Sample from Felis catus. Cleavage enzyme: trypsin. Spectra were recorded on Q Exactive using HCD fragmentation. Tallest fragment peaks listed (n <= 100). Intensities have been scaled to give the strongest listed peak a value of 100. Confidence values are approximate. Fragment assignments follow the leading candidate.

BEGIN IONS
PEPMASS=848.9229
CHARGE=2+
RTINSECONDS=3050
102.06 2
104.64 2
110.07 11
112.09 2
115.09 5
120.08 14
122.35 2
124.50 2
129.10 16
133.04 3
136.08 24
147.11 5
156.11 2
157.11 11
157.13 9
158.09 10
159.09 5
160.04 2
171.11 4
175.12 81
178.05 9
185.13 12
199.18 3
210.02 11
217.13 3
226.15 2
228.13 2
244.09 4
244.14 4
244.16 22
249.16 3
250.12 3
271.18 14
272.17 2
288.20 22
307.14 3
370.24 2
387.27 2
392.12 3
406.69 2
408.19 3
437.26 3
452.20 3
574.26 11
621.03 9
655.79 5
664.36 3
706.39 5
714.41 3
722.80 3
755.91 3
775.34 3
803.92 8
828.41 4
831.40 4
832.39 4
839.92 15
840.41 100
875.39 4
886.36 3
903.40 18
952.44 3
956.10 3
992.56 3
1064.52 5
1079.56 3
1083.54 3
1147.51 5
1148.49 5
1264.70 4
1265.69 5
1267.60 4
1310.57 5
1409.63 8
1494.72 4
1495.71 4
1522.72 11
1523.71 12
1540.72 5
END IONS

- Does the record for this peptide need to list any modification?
  Yes, carbamidomethylation on C6.

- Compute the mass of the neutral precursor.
  In daltons, 1695.831, from (m/z − 1.00728) × 2.

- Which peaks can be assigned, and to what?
  175.12 (y1 +R); 288.20 (y2 +L); 387.27 (y3 +V); 1267.60 (y10); 1540.72 (y12 +SW); 244.14 (b2 +RS); 775.34 (b6); 903.40 (b7 +Q); 452.20 (b7^2+); 1147.51 (b9 +PF); 574.26 (b9^2+); 1310.57 (b10 +Y); 655.79 (b10^2+); 1409.63 (b11 +V); 1522.72 (b12 +L); 157.11 (y1-18); 158.09 (y1-17); 271.18 (y2-17); 370.24 (y3-17); 1523.71 (y12-17); 886.36 (b7-17); 875.39 (a7); 1494.72 (a12); 839.92 (parent-18^2+); 840.41 (parent-17^2+); 408.19 (int. PFY); 112.09 (imm(R-17)); 120.08 (imm(F)); 133.04 (imm(C(cam))); 136.08 (imm(Y)); 159.09 (imm(W)); 1495.71 (a12 13C)

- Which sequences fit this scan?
  RSWGQC(cam)QPFYVLR
Certainty: high, 99%